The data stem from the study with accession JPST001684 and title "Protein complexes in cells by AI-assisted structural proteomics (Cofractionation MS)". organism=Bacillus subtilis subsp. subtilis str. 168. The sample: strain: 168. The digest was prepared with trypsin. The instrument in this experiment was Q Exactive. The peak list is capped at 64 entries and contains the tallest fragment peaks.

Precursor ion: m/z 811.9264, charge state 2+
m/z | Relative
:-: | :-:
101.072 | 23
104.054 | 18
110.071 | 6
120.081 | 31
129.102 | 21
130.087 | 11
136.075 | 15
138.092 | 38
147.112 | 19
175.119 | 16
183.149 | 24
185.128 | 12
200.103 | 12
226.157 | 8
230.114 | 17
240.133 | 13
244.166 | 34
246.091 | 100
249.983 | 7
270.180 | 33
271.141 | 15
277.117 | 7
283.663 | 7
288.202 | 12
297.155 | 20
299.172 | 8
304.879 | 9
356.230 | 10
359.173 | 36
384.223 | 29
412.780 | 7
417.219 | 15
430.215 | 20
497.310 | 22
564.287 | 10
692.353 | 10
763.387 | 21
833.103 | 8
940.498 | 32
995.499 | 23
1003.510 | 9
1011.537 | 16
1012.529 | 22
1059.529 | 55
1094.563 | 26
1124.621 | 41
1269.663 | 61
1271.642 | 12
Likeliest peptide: MNIAVVTDSTAYIPK
Estimated confidence: secure
Theoretical neutral mass: 1621.8385 Da | Matched intensity: 35% | Backbone bonds with an ion: 7 of 14 | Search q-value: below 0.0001 | Species: Bacillus subtilis
Explained peaks: {"104.054": "imm. M", "129.102": "y1-H2O", "130.087": "y1-NH3", "136.075": "imm. Y", "147.112": "y1", "244.166": "y2", "246.091": "b2", "270.180": "int. AVV", "299.172": "int. NIA", "359.173": "b3", "430.215": "b4", "995.499": "y9", "1094.563": "y10"}